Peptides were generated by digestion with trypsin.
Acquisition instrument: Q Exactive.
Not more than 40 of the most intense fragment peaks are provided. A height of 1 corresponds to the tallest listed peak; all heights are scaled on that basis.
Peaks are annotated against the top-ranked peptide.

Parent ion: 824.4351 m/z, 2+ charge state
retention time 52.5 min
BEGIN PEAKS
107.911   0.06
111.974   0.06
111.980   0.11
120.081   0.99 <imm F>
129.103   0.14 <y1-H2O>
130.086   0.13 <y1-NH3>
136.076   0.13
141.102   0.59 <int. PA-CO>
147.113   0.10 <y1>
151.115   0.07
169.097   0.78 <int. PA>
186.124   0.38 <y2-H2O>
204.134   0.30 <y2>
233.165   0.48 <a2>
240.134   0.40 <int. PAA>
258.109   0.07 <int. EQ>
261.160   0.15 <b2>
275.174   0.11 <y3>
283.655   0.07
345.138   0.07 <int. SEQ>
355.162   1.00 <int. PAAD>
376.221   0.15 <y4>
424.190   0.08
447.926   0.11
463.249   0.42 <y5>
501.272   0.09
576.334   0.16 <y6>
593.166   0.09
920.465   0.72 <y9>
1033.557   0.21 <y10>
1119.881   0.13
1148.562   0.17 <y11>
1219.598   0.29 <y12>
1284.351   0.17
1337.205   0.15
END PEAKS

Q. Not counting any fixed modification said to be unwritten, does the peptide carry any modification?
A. None.

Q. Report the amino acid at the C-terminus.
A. The residue is lysine (K).

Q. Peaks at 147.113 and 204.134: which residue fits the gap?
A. The gap amounts to 57.021; the matching residue is glycine (G) at residue mass 57.021.

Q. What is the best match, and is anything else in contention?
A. LFPAADISEQISTAGK
Chance of being right: 0.99
Other candidates: none close

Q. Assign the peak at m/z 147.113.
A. Peak at m/z 147.113, assigned y1: the last residue (K), charge 1+.